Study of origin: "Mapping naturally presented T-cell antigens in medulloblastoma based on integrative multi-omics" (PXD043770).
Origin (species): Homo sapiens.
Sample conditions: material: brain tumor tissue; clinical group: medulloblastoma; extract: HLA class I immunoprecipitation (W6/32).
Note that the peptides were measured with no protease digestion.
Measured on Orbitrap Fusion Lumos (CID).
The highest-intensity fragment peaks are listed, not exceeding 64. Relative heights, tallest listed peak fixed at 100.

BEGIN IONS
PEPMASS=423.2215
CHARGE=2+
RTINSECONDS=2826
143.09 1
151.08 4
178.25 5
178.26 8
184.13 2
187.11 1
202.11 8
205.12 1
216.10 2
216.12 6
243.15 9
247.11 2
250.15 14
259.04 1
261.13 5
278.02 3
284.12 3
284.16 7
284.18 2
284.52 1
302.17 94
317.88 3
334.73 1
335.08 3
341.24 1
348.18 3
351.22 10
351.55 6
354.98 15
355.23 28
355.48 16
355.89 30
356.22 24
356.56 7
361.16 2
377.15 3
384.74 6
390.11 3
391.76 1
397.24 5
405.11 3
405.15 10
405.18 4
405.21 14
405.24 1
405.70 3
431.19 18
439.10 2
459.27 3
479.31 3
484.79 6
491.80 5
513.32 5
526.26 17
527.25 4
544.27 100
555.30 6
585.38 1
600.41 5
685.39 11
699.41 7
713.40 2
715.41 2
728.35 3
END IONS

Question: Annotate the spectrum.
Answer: y2 +SV = 205.12, y3 +P = 302.17, b2 +SQ = 216.10, b4 +NT = 431.19, b5 +L = 544.27, b7 +PS = 728.35, y2-18 = 187.11, y3-18 = 284.16, y4-18 = 397.24, b5-18 = 526.26, b5-17 = 527.25

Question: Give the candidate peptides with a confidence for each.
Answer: SQNTLPSV, probability 98%

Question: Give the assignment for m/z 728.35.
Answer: Ion: b7. m/z: 728.35. Corresponds to the first 7 residues (SQNTLPS), charge 1+.